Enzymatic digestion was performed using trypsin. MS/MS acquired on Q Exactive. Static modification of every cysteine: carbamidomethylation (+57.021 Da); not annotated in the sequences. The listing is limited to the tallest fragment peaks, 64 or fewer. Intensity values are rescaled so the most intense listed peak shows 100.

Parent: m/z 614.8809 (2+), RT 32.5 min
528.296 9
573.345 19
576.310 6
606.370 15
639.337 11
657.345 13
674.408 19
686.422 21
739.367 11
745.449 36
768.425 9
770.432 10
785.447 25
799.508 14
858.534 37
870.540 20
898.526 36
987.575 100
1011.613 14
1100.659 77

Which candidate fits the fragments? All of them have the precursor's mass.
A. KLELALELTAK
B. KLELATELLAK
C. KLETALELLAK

KLELATELLAK, listed as B. Totals of matched b and y ions: 6 for A, 8 for B and 6 for C.

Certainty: 0.99
Matched peaks: 674.408 y6, 745.449 y7, 858.534 y8, 987.575 y9, 1100.659 y10, 785.447 b7, 898.526 b8, 1011.613 b9, 606.370 precursor-NH3^2+